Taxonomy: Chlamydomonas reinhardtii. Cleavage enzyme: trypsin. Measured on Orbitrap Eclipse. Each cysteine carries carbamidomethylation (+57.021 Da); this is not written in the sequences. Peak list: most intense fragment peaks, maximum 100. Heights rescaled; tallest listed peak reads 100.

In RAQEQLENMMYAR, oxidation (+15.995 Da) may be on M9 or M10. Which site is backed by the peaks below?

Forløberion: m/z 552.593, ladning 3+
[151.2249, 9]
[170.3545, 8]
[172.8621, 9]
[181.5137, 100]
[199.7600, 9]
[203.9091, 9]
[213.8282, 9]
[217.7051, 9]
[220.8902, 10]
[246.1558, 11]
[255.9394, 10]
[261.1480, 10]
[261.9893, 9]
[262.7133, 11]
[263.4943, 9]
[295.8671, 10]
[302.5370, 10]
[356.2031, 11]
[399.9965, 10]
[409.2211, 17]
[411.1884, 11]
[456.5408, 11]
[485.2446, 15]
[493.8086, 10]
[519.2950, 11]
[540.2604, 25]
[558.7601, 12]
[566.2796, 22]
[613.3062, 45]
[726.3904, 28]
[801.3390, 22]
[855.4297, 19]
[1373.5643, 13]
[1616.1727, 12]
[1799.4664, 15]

Site assignment: M9 (RAQEQLENM[Oxidation]MYAR). The observation of y4 at 540.2604 and b9^2+ at 558.7601 is consistent with M9 and inconsistent with M10.

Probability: 99%
Matched peaks: 246.1558 -> y2, 356.2031 -> b3, 409.2211 -> y3, 485.2446 -> b4, 540.2604 -> y4, 558.7601 -> b9^2+, 613.3062 -> b5, 726.3904 -> b6, 801.3390 -> y6, 855.4297 -> b7